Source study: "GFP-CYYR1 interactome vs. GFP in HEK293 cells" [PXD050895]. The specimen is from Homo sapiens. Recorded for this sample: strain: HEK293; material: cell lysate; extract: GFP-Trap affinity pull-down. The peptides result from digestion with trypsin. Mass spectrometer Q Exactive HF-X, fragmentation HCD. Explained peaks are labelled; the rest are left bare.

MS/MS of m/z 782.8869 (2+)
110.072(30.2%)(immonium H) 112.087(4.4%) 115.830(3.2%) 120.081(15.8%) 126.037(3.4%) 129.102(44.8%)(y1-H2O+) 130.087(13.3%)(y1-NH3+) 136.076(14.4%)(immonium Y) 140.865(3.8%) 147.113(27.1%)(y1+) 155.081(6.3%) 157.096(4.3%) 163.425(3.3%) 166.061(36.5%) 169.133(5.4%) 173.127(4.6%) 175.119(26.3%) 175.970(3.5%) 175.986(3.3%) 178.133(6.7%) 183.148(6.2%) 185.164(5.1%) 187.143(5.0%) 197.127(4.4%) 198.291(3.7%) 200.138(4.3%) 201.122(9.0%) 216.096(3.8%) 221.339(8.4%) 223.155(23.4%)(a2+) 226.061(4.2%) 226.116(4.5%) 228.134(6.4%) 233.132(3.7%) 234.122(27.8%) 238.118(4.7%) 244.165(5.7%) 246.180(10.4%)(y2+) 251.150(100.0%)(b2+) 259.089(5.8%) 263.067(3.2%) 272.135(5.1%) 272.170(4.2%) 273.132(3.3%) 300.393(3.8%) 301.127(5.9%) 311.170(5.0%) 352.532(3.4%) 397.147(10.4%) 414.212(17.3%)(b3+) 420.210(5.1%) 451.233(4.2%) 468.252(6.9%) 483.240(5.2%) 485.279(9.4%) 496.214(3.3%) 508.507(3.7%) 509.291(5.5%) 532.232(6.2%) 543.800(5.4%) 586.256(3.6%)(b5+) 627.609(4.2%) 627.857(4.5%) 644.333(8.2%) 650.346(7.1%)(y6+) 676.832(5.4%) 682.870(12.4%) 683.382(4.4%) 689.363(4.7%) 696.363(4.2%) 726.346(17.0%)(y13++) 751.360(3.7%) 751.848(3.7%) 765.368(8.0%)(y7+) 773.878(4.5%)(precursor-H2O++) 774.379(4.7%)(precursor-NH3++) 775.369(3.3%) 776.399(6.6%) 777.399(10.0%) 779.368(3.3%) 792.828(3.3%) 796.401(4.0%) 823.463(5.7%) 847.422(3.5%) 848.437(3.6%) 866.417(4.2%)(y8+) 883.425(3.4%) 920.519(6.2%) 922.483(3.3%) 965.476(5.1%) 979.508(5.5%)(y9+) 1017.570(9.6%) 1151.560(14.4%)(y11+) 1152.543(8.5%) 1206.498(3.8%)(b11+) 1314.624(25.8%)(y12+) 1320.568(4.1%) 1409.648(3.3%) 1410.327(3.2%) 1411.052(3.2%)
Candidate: LHYGDLTDSTCLVK
Estimated probability: 0.99
Modified residues: none
Elemental formula: C68H109N17O23S
Precursor error: -0.7 ppm
Share of listed intensity explained: 44%
Taxon: Homo sapiens
Precursor neutral mass: 1563.759 Da